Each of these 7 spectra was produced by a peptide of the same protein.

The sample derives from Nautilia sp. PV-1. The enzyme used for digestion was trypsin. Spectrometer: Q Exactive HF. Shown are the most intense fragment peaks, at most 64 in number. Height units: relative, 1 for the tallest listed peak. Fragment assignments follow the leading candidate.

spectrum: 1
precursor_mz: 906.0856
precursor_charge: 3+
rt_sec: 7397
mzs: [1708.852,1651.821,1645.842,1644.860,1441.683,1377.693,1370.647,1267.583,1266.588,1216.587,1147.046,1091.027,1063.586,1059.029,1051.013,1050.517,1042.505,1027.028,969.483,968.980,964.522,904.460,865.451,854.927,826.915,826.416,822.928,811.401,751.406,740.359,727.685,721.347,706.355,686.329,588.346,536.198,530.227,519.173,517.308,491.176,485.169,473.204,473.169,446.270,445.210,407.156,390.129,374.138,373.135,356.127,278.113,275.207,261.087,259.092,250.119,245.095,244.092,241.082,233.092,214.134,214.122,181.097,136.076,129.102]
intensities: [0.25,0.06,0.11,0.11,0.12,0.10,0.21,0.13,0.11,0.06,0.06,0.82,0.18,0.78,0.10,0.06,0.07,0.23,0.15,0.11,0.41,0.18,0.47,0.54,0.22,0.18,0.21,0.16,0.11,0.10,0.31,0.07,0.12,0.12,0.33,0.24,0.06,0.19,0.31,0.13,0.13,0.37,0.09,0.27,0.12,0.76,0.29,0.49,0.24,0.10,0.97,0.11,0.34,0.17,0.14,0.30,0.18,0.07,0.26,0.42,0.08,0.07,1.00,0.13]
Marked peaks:
ion	m/z
imm(Y)	136.076
b2	278.113
y20 2+	1091.027
y20-CH4SO 2+	1059.029
b3	407.156
y16 2+	854.927
internal EPM(+15.99)	374.138
y8	865.451
y9	964.522
internal PM(+15.99)EV	473.204
b2-NH3	261.087
y6	588.346
y5	517.308
internal PM(+15.99)	245.095
b3-NH3	390.129
y4	446.270
y16	1708.852
b4	536.198
internal NEE	373.135
y15 2+ iso1	826.915
y16-CH4SO 2+	822.928
y12	1370.647
b4-NH3	519.173
y10	1063.586
y15 2+	826.416
internal NE	244.092
y17 2+	904.460
internal EE	259.092
y18 2+ iso1	969.483
a2	250.119
y1-H2O	129.102
y13	1441.683
y18 2+	968.980
y7	751.406
y2	275.207
y13-CH4SO	1377.693
internal EPM(+15.99)-H2O	356.127
y13 2+	721.347
y19 2+	1042.505
internal EE-H2O	241.082
y21-NH3 2+	1147.046
internal PM(+15.99)EVG	530.227
y15	1651.821
Proposed sequence: YNEEPM(+15.99)EVGPLAC(+57.02)M(+15.99)VVNYAAGNKK
Assignment confidence: very strong
Other possibilities: none close

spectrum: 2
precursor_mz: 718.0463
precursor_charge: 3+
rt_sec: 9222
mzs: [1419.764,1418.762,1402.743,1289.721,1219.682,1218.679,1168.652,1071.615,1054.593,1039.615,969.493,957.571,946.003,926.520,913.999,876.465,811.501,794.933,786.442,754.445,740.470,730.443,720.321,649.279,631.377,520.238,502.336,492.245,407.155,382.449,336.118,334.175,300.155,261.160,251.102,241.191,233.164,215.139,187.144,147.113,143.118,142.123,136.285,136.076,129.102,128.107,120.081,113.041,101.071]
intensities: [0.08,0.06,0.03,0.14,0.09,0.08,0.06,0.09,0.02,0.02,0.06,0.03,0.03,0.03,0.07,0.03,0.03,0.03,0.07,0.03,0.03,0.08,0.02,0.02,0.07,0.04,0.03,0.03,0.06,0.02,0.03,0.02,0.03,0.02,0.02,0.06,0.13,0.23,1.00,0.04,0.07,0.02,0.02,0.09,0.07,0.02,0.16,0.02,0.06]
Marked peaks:
ion	m/z
a2	187.144
b2	215.139
imm(F)	120.081
y11	1289.721
y10 iso1	1219.682
y9	1071.615
imm(Y)	136.076
y6	730.443
y10	1218.679
y12 iso1	1419.764
y5	631.377
y1-H2O	129.102
y17 2+	969.493
internal ADYG	407.155
y12	1418.762
y1	147.113
y15 2+	876.465
internal IAD	300.155
y8	957.571
y14 2+	794.933
internal DYG	336.118
y4	502.336
y9-NH3	1054.593
internal YGL	334.175
Proposed sequence: TIADYGLEAFNNLVENLKK
Assignment confidence: very strong
Other possibilities: none close

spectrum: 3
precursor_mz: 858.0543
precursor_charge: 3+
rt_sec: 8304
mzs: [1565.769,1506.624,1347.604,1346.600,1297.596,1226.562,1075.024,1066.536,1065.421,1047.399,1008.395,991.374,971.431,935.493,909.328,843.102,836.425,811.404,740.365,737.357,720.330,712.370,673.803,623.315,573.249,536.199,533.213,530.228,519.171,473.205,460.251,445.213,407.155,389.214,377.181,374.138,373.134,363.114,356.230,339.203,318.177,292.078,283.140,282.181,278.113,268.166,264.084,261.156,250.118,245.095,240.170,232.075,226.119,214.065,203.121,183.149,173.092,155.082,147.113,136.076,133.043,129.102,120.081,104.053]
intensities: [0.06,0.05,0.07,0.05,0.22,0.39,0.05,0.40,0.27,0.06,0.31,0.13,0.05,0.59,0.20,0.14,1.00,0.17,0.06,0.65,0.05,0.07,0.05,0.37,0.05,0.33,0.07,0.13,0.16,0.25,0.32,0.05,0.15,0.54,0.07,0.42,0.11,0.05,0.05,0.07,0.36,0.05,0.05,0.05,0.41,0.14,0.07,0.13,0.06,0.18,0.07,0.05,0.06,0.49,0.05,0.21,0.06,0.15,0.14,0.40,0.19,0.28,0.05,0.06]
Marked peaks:
ion	m/z
y8	836.425
y7	737.357
y9	935.493
y4	389.214
internal EPM(+15.99)	374.138
b2	278.113
y10	1066.536
imm(Y)	136.076
y11	1226.562
y6	623.315
y3	318.177
b4	536.199
y5	460.251
b8	1008.395
y1-H2O	129.102
b9	1065.421
internal PM(+15.99)EV	473.205
y12	1297.596
b7	909.328
imm(C(cam))	133.043
internal PM(+15.99)	245.095
b4-NH3	519.171
internal GP	155.082
b3	407.155
internal GPL	268.166
y1	147.113
b8-NH3	991.374
internal PM(+15.99)EVG	530.228
y2	261.156
internal NEE	373.134
internal VNY	377.181
internal C(+57.02)M-CO	264.084
internal GPLA	339.203
b12 iso1	1347.604
b9-H2O	1047.399
imm(M)	104.053
a2	250.118
internal PLA	282.181
internal AC(+57.02)	232.075
b12	1346.600
internal C(+57.02)M	292.078
y7-NH3	720.330
internal PLAC(+57.02)M	573.249
internal AC(+57.02)M	363.114
b13	1506.624
Proposed sequence: YNEEPM(+15.99)EVGPLAC(+57.02)MVVNYAAGNK
Assignment confidence: very strong
Other possibilities: none close

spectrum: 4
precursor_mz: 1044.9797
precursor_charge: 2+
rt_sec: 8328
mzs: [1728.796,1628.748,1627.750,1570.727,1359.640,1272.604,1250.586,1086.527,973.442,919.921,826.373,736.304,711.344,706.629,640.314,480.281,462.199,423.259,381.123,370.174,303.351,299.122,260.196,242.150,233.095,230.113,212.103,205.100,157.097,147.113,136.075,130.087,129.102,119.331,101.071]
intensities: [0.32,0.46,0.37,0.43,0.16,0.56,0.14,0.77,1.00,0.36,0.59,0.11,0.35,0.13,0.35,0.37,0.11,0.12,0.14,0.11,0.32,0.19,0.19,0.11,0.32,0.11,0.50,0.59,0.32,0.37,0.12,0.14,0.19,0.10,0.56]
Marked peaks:
ion	m/z
y8	973.442
y9	1086.527
y7	826.373
a2	205.100
imm(Q)	101.071
y10	1272.604
internal PN	212.103
y14 iso1	1628.748
y13	1570.727
y14	1627.750
y4	480.281
y1	147.113
y16-H2O 2+	919.921
y5	640.314
y6	711.344
b2	233.095
y15	1728.796
y1-H2O	129.102
y2	260.196
y11	1359.640
y1-NH3	130.087
internal C(+57.02)GY	381.123
imm(Y)	136.075
y3	423.259
internal TGPN	370.174
internal QT	230.113
b4	462.199
Proposed sequence: TMQTGPNSWLFDAC(+57.02)GYIK
Assignment confidence: very strong
Other possibilities: none close

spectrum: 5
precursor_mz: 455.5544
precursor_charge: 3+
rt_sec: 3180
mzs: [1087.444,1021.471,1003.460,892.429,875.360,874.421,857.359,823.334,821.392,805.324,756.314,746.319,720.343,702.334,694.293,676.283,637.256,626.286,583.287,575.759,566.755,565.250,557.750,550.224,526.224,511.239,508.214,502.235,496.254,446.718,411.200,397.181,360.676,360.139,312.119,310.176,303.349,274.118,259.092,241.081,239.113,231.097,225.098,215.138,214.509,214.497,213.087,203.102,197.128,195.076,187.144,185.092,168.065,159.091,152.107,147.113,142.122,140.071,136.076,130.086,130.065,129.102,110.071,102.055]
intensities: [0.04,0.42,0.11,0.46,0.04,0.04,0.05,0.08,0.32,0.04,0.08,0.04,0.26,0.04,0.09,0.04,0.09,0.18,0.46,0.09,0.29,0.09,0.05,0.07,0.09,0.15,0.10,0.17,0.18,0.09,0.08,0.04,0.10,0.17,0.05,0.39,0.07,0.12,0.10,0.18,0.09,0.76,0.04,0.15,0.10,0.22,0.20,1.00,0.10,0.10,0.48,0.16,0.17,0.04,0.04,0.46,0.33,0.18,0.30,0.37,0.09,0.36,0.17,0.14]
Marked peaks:
ion	m/z
internal TE-CO	203.102
internal TE	231.097
a2	187.144
y1	147.113
y4	583.287
y7	892.429
y8	1021.471
y2	310.176
y1-NH3	130.086
y1-H2O	129.102
y6	821.392
imm(Y)	136.076
y9-H2O 2+	566.755
y5	720.343
internal TE-H2O	213.087
y10 2+	626.286
y3	496.254
internal EE-H2O	241.081
internal TEE	360.139
y8-H2O 2+	502.235
imm(H)	110.071
b2	215.138
y8 2+	511.239
imm(E)	102.055
internal SW	274.118
y8-H2O	1003.460
b2-H2O	197.128
internal EE	259.092
y5 2+	360.676
y9 2+	575.759
y7 2+	446.718
internal TH	239.113
y6 2+	411.200
imm(W)	159.091
y5-H2O	702.334
internal HS	225.098
y7-H2O	874.421
internal ATHS	397.181
Proposed sequence: ITEEATHSWYK
Assignment confidence: very strong
Other possibilities: none close

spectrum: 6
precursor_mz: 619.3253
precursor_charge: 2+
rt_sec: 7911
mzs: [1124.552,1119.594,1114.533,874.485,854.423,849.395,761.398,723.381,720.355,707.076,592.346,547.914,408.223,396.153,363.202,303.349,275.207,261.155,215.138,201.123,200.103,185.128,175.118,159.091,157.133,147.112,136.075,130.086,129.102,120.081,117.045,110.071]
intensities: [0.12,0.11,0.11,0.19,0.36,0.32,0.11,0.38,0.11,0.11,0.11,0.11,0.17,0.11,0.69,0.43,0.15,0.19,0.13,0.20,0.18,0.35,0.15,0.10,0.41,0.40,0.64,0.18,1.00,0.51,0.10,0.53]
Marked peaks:
ion	m/z
y1-H2O	129.102
imm(F)	120.081
a2	157.133
y1	147.112
y7	723.381
y8	854.423
b2	185.128
y3	261.155
y1-NH3	130.086
y4	408.223
y11	1124.552
y6	592.346
Proposed sequence: IAAQMMAIFGGK
Assignment confidence: very strong
Other possibilities: none close

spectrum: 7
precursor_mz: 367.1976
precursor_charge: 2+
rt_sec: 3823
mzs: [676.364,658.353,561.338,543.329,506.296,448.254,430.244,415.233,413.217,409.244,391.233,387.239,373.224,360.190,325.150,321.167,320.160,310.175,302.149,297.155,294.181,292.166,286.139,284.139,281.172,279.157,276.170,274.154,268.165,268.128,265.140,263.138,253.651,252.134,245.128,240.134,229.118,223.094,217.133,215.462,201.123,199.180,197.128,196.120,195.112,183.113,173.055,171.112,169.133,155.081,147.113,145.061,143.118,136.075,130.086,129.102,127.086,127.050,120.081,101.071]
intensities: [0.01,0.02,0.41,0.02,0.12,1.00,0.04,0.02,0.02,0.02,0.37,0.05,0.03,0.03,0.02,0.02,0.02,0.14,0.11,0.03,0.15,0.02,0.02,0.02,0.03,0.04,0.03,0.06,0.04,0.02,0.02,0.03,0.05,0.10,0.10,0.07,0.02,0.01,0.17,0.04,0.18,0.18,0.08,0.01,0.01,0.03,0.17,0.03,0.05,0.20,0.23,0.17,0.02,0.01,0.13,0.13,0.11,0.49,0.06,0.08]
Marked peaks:
ion	m/z
y4	448.254
y5	561.338
y3	391.233
y1	147.113
internal GP	155.081
internal DL-CO	201.123
a2	145.061
internal PF-CO	217.133
b2	173.055
y2	294.181
y1-H2O	129.102
y1-NH3	130.086
internal GPF	302.149
internal GP-CO	127.086
internal PF	245.128
imm(F)	120.081
y4-H2O	430.244
internal LGP	268.165
y3-H2O	373.224
internal LG	171.112
y5 2+	281.172
y2-H2O	276.170
b4-H2O	325.150
internal DL	229.118
b3	286.139
internal LGPF	415.233
b3-H2O	268.128
y6-H2O	658.353
internal LG-CO	143.118
y6	676.364
Proposed sequence: GDLGPFK
Assignment confidence: very strong
Other possibilities: none close

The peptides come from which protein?
Quinone-reactive Ni/Fe-hydrogenase large chain (NAMH_0575, B9L8N3, Nautilia profundicola).

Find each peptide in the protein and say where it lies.
GDLGPFK (167-173), IAAQMMAIFGGK (205-216), TMQTGPNSWLFDACGYIK (289-306), ITEEATHSWYK (321-331), YNEEPMEVGPLACMVVNYAAGNK (383-405), YNEEPMEVGPLACMVVNYAAGNKK (383-406), TIADYGLEAFNNLVENLKK (441-459).

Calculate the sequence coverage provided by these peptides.
Out of 579 residues, 91; that is 16%.